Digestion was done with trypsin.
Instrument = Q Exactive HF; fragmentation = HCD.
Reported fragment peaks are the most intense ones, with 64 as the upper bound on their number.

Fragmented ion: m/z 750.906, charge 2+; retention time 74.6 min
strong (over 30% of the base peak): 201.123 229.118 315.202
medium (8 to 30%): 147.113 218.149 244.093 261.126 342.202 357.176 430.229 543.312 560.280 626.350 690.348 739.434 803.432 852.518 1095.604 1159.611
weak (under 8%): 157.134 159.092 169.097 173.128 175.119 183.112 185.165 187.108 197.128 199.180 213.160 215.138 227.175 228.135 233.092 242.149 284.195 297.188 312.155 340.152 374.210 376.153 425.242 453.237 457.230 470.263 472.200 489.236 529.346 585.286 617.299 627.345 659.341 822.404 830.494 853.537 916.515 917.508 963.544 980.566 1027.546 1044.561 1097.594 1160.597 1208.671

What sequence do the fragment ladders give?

The precursor has m/z 750.906 and charge 2+, which gives a neutral mass of 1499.797 Da.

Series: y; read from: C-terminus; start: water plus a proton (19.018):
y1 147.113: +128.095 = K
y2 218.149: +71.036 = A
y3 315.202: +97.053 = P
y4 430.229: +115.027 = D
y5 543.312: +113.083 = L/I
y6 690.348: +147.036 = M(+15.99)
y7 803.432: +113.084 = L/I
y8 916.515: +113.083 = L/I
y10 1159.611: +243.096 = maybe D + Q, or E + N, or G + W; order not shown
What is left from the last y ion to MH+: 341.19 = a gap (residues unknown)

b series, N-terminal residue first, counted from a proton (1.007):
b2 229.118: +228.111 = maybe D + L/I, or E + V, or M + P; order not shown
b3 342.202: +113.084 = L/I
b4 457.230: +115.028 = D
b5 585.286: +128.056 = Q

Together the steps give (228.111 Da)LDQLLM[+15.9949]LDPAK, with each open stretch written as its mass. L stands for leucine or isoleucine, which have the same mass.

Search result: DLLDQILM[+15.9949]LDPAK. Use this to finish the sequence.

DL weighs 228.111, for the gap of 228.111.
Its calculated mass is 1499.791 Da, and the precursor gives 1499.797.

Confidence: confident
Peak identities: 147.113 (y1) | 218.149 (y2) | 315.202 (y3) | 430.229 (y4) | 543.312 (y5) | 690.348 (y6) | 803.432 (y7) | 916.515 (y8) | 1159.611 (y10) | 229.118 (b2) | 342.202 (b3) | 457.230 (b4) | 585.286 (b5) | 626.350 (y6-CH4SO) | 739.434 (y7-CH4SO) | 852.518 (y8-CH4SO) | 1027.546 (y9-NH3) | 1095.604 (y10-CH4SO) | 201.123 (a2) | 169.097 (PA internal) | 199.180 (LL-CO internal) | 227.175 (LL internal) | 242.149 (QI internal) | 244.093 (DQ internal) | 261.126 (LM[+15.9949] internal) | 357.176 (LDQ internal) | 374.210 (ILM[+15.9949] internal) | 376.153 (M[+15.9949]LD internal) | 470.263 (LLDQ internal) | 489.236 (LM[+15.9949]LD internal)